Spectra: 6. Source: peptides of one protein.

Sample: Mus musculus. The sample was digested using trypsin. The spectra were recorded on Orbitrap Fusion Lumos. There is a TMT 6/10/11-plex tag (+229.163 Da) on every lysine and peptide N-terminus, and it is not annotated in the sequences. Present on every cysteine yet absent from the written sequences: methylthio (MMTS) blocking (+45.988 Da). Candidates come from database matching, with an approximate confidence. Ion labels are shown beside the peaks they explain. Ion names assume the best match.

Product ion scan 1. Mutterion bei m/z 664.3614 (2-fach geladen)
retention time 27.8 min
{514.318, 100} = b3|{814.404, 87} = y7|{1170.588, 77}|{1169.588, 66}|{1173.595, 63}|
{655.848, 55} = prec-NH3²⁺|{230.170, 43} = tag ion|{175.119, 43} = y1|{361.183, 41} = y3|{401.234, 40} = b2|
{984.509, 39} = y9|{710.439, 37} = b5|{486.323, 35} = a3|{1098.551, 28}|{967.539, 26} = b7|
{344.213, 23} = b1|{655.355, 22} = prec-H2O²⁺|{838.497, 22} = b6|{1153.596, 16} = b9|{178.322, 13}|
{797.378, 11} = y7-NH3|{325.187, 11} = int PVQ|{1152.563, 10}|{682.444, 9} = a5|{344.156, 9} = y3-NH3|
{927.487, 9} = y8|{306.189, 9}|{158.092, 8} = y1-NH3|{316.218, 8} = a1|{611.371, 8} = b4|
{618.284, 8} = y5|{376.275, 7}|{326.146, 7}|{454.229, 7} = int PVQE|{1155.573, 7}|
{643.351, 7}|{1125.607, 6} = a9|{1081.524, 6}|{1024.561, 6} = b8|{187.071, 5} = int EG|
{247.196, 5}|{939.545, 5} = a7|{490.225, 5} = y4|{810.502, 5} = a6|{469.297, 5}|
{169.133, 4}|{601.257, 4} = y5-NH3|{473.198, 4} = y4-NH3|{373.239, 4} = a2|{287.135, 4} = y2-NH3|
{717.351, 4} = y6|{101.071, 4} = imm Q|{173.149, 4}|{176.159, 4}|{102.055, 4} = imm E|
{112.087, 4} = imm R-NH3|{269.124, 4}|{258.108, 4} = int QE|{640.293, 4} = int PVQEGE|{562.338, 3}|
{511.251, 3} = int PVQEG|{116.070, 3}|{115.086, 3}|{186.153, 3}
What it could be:
1. NGLPVQEGER 99%

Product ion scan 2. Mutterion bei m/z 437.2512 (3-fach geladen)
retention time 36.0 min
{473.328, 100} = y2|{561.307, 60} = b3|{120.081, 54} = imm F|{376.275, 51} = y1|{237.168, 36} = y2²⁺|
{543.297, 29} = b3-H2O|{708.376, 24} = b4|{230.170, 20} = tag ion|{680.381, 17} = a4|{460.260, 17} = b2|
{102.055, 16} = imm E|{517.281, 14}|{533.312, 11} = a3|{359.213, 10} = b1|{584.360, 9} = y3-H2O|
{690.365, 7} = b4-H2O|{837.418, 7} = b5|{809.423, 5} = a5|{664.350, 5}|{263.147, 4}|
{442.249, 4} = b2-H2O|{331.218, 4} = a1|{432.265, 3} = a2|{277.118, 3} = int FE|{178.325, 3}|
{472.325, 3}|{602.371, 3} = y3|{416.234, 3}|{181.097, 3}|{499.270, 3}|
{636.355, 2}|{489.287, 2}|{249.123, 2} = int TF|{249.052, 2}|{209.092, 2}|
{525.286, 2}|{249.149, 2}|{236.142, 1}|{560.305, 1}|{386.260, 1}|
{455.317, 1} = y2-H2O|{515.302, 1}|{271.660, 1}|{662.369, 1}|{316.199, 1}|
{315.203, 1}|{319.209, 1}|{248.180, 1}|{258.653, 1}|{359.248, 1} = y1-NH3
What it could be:
1. ETTFEPK 95%

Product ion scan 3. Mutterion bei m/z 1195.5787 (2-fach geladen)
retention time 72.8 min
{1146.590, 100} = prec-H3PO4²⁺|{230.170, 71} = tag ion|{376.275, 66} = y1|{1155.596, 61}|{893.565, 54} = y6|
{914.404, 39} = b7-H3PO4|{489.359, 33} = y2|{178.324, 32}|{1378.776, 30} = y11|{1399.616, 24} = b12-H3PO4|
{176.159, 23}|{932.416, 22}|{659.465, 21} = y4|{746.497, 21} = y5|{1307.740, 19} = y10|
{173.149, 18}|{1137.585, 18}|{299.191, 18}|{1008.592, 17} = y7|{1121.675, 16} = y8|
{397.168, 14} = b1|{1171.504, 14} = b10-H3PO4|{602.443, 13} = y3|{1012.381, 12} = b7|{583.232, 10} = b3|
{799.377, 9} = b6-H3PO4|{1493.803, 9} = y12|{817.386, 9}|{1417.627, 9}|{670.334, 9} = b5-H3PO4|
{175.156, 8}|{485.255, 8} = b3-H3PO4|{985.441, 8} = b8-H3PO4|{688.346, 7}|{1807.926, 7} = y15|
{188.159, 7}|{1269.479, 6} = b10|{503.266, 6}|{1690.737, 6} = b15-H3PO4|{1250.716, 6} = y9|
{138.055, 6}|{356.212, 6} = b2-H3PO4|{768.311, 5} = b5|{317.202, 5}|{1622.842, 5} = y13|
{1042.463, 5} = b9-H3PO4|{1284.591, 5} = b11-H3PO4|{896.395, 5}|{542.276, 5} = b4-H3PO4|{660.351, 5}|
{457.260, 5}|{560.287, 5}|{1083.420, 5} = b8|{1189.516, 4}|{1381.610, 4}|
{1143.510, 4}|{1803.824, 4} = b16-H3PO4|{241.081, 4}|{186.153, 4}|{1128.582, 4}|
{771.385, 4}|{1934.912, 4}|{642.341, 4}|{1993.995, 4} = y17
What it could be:
1. S(+79.97)GEGQEDAGELDFSGLLK 99%

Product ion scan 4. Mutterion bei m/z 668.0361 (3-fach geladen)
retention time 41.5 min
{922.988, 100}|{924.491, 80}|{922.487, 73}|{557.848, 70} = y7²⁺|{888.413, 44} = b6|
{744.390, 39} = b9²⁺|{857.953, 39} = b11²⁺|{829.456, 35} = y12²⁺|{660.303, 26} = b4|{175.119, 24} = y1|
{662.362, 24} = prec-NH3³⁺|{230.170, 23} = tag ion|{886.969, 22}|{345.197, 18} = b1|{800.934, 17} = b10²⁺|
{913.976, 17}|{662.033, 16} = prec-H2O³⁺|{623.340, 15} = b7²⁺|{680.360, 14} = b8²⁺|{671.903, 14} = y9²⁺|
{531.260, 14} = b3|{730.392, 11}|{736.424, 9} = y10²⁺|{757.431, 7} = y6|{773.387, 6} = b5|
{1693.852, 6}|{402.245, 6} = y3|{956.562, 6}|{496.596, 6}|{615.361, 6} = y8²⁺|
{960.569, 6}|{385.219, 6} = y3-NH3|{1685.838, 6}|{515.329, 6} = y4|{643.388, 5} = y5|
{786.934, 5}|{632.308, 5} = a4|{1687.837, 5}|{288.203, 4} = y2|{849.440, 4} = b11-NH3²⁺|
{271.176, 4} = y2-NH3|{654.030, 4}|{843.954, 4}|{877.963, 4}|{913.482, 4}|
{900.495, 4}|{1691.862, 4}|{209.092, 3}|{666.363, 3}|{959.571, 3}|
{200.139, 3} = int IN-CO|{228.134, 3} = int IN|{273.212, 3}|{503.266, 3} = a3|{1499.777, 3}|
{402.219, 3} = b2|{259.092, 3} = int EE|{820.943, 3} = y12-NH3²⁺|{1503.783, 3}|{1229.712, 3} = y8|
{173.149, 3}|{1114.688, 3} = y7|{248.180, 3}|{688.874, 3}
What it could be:
1. DGEEIDKNQINIR 99%

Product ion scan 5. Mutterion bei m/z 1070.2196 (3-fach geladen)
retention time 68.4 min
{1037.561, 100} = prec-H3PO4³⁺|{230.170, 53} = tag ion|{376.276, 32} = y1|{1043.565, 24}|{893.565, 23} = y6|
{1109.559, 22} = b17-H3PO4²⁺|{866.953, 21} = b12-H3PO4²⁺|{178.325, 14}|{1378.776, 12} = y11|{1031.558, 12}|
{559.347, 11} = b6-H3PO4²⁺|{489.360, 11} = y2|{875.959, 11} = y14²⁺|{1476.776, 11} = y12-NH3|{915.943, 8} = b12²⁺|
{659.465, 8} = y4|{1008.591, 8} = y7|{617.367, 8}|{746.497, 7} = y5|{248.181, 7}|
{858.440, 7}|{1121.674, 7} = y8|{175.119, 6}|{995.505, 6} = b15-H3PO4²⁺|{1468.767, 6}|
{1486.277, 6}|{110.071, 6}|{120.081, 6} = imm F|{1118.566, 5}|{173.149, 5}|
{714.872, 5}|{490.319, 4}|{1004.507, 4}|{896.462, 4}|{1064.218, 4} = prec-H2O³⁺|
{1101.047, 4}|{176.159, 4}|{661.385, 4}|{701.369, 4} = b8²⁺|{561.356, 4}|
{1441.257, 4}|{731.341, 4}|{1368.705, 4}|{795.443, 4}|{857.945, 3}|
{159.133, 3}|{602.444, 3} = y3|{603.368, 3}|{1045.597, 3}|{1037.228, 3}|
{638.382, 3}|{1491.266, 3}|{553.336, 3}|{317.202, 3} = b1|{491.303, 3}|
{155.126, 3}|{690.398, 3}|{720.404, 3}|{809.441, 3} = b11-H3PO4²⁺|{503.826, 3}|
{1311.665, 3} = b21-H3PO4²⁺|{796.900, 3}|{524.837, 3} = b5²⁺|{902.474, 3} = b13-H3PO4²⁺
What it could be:
1. SAFKRS(+79.97)GEGQEDAGELDFSGLLK 98%

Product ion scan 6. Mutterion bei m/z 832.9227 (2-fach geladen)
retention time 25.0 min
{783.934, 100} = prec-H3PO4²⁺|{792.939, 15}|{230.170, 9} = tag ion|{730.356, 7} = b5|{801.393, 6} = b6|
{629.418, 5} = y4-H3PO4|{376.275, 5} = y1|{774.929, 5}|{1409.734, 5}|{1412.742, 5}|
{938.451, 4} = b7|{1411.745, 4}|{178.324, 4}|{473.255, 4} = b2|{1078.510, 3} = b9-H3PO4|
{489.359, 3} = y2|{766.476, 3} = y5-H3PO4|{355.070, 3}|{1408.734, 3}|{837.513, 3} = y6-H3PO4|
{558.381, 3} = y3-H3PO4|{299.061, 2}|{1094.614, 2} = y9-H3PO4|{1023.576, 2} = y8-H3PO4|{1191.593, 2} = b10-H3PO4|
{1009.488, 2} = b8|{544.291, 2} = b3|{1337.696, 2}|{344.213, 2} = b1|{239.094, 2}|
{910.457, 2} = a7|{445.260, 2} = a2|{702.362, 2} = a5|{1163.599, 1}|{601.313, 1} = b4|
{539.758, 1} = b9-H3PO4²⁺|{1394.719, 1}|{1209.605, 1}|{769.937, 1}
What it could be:
1. NEAGEAHAS(+79.97)IK 99%

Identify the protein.
Myosin-binding protein C, slow-type (Mybpc1, A0A571BEN1).

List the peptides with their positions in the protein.
SAFKRSGEGQEDAGELDFSGLLK (160-182), SGEGQEDAGELDFSGLLK (165-182), NGLPVQEGER (454-463), NEAGEAHASIK (590-600), ETTFEPK (663-669), DGEEIDKNQINIR (845-857).

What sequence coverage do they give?
Of 1139 residues, they cover 64 (6%).